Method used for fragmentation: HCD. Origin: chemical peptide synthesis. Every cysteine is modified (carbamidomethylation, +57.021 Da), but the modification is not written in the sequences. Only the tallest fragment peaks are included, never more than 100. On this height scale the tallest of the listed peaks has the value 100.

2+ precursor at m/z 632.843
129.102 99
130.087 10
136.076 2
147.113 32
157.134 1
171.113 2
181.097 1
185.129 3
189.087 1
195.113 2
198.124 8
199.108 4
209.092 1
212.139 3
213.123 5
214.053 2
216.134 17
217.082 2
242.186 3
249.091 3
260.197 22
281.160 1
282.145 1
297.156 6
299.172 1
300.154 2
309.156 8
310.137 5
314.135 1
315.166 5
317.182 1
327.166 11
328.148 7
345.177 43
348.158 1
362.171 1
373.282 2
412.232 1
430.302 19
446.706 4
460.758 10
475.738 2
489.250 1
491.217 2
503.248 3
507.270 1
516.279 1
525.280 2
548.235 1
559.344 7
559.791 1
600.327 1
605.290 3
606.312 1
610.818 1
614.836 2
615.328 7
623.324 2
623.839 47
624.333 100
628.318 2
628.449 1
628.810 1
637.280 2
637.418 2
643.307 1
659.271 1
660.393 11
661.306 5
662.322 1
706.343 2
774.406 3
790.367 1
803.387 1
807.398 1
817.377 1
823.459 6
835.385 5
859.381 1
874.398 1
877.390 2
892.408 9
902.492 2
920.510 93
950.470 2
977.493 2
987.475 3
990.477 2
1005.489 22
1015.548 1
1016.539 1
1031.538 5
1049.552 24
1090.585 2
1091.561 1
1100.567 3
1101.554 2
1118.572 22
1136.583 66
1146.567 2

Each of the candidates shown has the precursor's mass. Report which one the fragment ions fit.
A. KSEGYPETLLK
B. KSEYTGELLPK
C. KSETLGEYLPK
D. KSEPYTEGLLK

D: KSEPYTEGLLK.

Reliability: 99%
Explained peaks: 129.102 y1-H2O; 130.087 y1-NH3; 136.076 Imm-Y; 147.113 y1; 171.113 int(GL); 189.087 int(SE-CO); 198.124 b2-H2O; 199.108 b2-NH3; 216.134 b2; 217.082 int(SE); 242.186 y2-H2O; 260.197 y2; 282.145 int(EGL-H2O); 300.154 int(EGL); 314.135 int(SEP); 317.182 a3; 327.166 b3-H2O; 328.148 b3-NH3; 345.177 b3; 362.171 int(PYT); 373.282 y3; 412.232 y7++; 430.302 y4; 446.706 b8++; 460.758 y8++; 491.217 int(EPYT); 503.248 b9++; 516.279 y9-H2O++; 525.280 y9++; 548.235 int(PYTEG); 559.344 y5; 559.791 b10++; 605.290 b5; 623.839 prec-H2O++; 624.333 prec-NH3++; 660.393 y6; 706.343 b6; 817.377 b7-H2O; 823.459 y7; 835.385 b7; 874.398 b8-H2O; 892.408 b8; 902.492 y8-H2O; 920.510 y8; 977.493 a9; 987.475 b9-H2O; 1005.489 b9; 1031.538 y9-H2O; 1049.552 y9; 1090.585 a10; 1100.567 b10-H2O; 1101.554 b10-NH3; 1118.572 b10; 1136.583 y10